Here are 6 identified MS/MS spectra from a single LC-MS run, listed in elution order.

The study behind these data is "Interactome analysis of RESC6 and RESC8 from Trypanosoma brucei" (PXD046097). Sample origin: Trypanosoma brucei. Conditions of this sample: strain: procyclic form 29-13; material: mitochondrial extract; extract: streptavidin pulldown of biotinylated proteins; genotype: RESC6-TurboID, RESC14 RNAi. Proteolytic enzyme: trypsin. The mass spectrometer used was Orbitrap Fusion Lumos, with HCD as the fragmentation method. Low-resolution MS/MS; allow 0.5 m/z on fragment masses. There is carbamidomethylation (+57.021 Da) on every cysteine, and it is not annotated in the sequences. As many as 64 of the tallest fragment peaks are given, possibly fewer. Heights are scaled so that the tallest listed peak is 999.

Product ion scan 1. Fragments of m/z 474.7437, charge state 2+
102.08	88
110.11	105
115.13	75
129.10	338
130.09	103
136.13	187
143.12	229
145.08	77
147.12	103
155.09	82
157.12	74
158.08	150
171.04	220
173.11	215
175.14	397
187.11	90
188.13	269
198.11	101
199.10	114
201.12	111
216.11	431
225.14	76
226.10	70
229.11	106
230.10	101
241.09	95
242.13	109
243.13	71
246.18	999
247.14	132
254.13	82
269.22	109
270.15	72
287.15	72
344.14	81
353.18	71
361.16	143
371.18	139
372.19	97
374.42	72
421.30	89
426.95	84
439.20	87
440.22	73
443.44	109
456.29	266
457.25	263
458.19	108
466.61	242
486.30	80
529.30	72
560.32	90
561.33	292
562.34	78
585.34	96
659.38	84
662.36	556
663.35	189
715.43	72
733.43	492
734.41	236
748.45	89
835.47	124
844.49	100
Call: NTATSIDAR (very strong)
Precursor error: +5.9 ppm
Neutral mass: 947.473 Da
Assignments:
- 157.12: y1-H2O
- 158.08: y1-NH3
- 175.14: y1
- 188.13: a2
- 198.11: b2-H2O
- 199.10: b2-NH3
- 216.11: b2
- 246.18: y2
- 269.22: b3-H2O
- 287.15: b3
- 344.14: y3-NH3
- 361.16: y3
- 371.18: b4-NH3
- 456.29: y4-H2O
- 560.32: a6
- 561.33: y5
- 562.34: y5 M+1
- 662.36: y6
- 663.35: y6 M+1
- 715.43: y7-H2O
- 733.43: y7
- 734.41: y7 M+1

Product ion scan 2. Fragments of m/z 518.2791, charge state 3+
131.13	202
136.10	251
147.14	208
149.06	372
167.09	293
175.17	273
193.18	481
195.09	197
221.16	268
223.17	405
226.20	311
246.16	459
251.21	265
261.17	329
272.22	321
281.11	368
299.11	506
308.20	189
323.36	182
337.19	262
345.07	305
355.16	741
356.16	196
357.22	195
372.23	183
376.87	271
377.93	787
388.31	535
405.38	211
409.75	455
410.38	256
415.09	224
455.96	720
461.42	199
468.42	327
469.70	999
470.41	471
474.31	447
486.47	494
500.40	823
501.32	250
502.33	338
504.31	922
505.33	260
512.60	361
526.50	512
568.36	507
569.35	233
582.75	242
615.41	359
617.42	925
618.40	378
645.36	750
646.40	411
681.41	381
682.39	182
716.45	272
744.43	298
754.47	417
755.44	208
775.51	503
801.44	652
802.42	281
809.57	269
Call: RSTENGVGHLLQNK (very strong)
Precursor error: +2.4 ppm
Neutral mass: 1551.815 Da
Assignments:
- 131.13: y2++
- 147.14: y1
- 261.17: y2
- 323.36: b6++
- 372.23: y3-NH3
- 376.87: y6++
- 405.38: y7++
- 469.70: b9++ or b13+++
- 474.31: b4
- 502.33: y4
- 512.60: p-H2O+++
- 526.50: b10++
- 582.75: b11++
- 615.41: y5
- 645.36: b6
- 646.40: b6 M+1
- 744.43: b7
- 801.44: b8
- 802.42: b8 M+1
- 809.57: y7

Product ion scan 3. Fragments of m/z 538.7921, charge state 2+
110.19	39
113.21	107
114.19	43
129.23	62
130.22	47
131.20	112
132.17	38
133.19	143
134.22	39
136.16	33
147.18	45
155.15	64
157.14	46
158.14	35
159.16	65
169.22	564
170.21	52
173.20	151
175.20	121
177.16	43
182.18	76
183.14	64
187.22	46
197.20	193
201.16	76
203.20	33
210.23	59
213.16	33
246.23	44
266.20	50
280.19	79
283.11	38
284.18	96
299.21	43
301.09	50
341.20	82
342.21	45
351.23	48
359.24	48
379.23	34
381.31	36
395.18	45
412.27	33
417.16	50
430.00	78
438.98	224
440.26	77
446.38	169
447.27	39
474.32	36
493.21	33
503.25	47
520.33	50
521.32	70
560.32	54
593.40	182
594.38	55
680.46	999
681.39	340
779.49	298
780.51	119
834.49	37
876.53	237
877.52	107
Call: EAPVSFSLAR (very strong)
Precursor error: +3.2 ppm
Neutral mass: 1075.570 Da
Assignments:
- 157.14: y1-H2O
- 173.20: a2
- 175.20: y1
- 201.16: b2
- 246.23: y2
- 280.19: b3-H2O
- 359.24: y3
- 379.23: b4-H2O
- 438.98: y8++
- 446.38: y4
- 447.27: y4 M+1
- 474.32: y9++
- 593.40: y5
- 594.38: y5 M+1
- 680.46: y6
- 681.39: y6 M+1
- 779.49: y7
- 780.51: y7 M+1
- 876.53: y8
- 877.52: y8 M+1

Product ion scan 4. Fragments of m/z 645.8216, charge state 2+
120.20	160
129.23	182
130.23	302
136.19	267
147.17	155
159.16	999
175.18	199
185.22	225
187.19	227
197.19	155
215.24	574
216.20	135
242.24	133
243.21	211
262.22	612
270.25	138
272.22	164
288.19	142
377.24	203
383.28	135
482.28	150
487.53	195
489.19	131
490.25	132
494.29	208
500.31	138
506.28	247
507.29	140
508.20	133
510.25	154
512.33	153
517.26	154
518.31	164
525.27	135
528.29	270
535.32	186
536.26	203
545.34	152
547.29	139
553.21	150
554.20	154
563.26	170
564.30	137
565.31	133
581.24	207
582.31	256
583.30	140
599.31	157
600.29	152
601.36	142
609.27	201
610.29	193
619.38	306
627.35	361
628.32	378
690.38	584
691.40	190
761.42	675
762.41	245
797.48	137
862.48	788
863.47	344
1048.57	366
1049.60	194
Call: ELWTAAIEDSR (very strong)
Precursor error: +2.7 ppm
Neutral mass: 1289.629 Da
Assignments:
- 159.16: imm(W)
- 175.18: y1
- 215.24: a2
- 243.21: b2
- 262.22: y2
- 377.24: y3
- 506.28: y4
- 512.33: b4-H2O
- 619.38: y5
- 690.38: y6
- 691.40: y6 M+1
- 761.42: y7
- 762.41: y7 M+1
- 862.48: y8
- 863.47: y8 M+1
- 1048.57: y9
- 1049.60: y9 M+1

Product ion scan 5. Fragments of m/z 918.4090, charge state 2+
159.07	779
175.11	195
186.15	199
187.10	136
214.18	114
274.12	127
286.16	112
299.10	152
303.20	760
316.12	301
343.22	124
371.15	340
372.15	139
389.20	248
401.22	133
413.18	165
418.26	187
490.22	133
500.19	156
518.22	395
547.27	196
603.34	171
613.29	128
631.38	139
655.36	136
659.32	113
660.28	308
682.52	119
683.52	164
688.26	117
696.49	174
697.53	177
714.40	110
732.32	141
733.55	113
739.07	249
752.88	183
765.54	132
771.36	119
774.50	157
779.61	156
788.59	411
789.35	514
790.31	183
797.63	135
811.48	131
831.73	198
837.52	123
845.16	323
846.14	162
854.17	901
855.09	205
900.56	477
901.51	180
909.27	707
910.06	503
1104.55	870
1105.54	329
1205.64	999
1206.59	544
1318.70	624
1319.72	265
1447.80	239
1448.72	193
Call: DSWELTWEELEDQR (very strong)
Precursor error: +1.3 ppm
Neutral mass: 1834.803 Da
Assignments:
- 159.07: imm(W)
- 175.11: a2 or y1
- 286.16: y2-NH3
- 303.20: y2
- 371.15: b3-H2O
- 389.20: b3
- 401.22: y3-NH3
- 418.26: y3
- 490.22: a4
- 500.19: b4-H2O
- 518.22: b4
- 547.27: y4
- 603.34: a5 or y9++
- 613.29: b5-H2O
- 631.38: b5
- 660.28: y5
- 714.40: b6-H2O
- 732.32: b6
- 771.36: y6-H2O
- 789.35: y6
- 790.31: y6 M+1
- 909.27: p-H2O++
- 1104.55: y8
- 1105.54: y8 M+1
- 1205.64: y9
- 1206.59: y9 M+1
- 1318.70: y10
- 1319.72: y10 M+1
- 1447.80: y11
- 1448.72: y11 M+1

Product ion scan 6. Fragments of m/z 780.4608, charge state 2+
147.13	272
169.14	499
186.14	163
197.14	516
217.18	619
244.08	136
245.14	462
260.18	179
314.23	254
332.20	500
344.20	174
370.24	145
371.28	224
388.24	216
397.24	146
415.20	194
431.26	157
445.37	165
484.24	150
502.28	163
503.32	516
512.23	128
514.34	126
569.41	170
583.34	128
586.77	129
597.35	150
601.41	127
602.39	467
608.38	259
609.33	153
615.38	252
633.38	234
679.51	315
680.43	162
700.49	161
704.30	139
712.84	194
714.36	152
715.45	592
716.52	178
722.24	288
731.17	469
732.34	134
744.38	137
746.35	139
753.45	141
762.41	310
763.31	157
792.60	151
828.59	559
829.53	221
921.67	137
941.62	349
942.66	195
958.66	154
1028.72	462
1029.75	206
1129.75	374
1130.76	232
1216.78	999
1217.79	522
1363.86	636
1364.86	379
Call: VPFSTSLLLVDQLK (very strong)
Precursor error: +6.4 ppm
Neutral mass: 1558.907 Da
Assignments:
- 147.13: y1
- 169.14: a2
- 197.14: b2
- 260.18: y2
- 344.20: b3
- 370.24: y3-H2O
- 371.28: y3-NH3
- 388.24: y3
- 431.26: b4
- 503.32: y4
- 514.34: b5-H2O
- 601.41: b6-H2O
- 602.39: y5
- 714.36: b7-H2O
- 715.45: y6
- 716.52: y6 M+1
- 731.17: y13++
- 828.59: y7
- 829.53: y7 M+1
- 941.62: y8
- 942.66: y8 M+1
- 958.66: b9
- 1028.72: y9
- 1029.75: y9 M+1
- 1129.75: y10
- 1130.76: y10 M+1
- 1216.78: y11
- 1217.79: y11 M+1
- 1363.86: y12
- 1364.86: y12 M+1